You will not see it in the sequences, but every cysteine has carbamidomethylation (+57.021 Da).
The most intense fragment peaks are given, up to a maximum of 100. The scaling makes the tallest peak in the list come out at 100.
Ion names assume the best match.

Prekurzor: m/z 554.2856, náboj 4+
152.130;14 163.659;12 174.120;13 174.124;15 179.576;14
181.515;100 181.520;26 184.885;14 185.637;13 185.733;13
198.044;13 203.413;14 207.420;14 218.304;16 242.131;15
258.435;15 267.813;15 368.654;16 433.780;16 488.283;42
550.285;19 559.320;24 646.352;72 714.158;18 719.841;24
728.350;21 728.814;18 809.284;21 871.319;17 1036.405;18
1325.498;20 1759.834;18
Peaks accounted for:
488.283 y4+
559.320 y5+
646.352 y6+
719.841 b13-NH3++
728.350 b13++
Top candidate: EAFKVFDKDGNGFISAAELR (possible, 60%)

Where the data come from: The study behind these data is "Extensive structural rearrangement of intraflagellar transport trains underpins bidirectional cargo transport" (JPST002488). Species of origin: Chlamydomonas reinhardtii. Sample details: strain: CC-4422 (dhc1b-3, mt+); genotype: dhc1b-3 temperature-sensitive dynein-2 heavy chain mutant; material: cilia; treatment: 34 °C for 10 hours, in situ DSSO cross-linking; medium: Tris-acetate-phosphate (TAP); extract: DSSO cross-linked peptides, size exclusion chromatography fraction; fraction: SEC B2. Digest: trypsin. The mass spectrometer was Orbitrap Eclipse.